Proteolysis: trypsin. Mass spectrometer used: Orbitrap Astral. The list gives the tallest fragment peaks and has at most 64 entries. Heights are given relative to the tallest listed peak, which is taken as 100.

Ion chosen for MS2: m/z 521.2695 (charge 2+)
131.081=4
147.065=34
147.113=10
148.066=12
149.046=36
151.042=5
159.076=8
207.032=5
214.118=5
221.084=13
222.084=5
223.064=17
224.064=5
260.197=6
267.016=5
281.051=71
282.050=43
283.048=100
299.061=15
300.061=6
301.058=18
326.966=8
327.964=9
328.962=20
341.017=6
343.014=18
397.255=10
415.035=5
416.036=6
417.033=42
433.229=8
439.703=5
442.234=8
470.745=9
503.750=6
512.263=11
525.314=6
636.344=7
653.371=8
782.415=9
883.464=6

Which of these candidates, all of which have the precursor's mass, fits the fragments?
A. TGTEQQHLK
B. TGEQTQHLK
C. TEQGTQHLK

(A)
Ion matches (b and y): 10 for A, 8 for B and 5 for C.

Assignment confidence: firm, 99%
Interpreted peaks:
ion	m/z
y1	147.113
y2	260.197
y3	397.255
y4	525.314
y5	653.371
y6	782.415
y7	883.464
y7(2+)	442.234
y8(2+)	470.745
b2	159.076
y5-17	636.344
y7-18(2+)	433.229
b8-17(2+)	439.703
a2	131.081
precursor-18(2+)	512.263